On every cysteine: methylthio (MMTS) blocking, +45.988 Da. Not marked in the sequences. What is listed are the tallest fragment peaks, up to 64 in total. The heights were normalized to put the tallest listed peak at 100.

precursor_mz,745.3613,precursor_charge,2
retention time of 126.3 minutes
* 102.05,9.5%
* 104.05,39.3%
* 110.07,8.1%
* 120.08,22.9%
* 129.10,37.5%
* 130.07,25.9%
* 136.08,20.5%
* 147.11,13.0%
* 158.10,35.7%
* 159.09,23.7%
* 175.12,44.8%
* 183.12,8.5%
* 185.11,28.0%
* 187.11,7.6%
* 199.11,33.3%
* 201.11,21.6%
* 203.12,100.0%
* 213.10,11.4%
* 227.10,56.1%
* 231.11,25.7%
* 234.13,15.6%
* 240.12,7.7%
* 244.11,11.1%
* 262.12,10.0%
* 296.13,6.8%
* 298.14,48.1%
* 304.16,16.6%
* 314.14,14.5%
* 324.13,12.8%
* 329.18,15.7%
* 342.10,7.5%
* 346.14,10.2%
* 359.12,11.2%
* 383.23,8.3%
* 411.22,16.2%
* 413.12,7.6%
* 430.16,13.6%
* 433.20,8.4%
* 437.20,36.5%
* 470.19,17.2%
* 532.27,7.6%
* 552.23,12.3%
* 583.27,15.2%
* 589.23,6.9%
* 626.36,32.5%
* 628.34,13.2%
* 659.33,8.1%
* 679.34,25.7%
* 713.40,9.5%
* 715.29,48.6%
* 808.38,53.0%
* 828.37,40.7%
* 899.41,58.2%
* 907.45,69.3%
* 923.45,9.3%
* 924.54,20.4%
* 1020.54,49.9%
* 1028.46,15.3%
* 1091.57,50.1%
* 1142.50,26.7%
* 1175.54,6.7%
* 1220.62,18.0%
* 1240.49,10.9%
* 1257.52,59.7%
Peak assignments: 907.45 [y7] | 808.38 [y6] | 1091.57 [y9] | 1020.54 [y8] | 298.14 [int PEA] | 175.12 [y1] | 679.34 [y5] | 120.08 [Imm-F] | 1220.62 [y10] | 470.19 [b5] | 304.16 [y2] | 411.22 [int PEAL] | 583.27 [b6] | 102.05 [Imm-E] | 433.20 [y3] | 532.27 [y4]
Interpretation: GDPEALVEFVEER (very high)
PTMs: none; Molecular formula: C65H100N16O24; Mass error: -1.1 ppm; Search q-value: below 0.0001; Source protein: Methylthioribose-1-phosphate isomerase (MRI1, A0A8V0XJU7); Position in protein: 84-96; Precursor neutral mass: 1488.708 Da

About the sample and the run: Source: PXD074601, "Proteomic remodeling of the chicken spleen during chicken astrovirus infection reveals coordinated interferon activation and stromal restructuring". This sample is of Gallus gallus origin. Peptides were produced with trypsin as the protease. The peptides were measured on Q Exactive.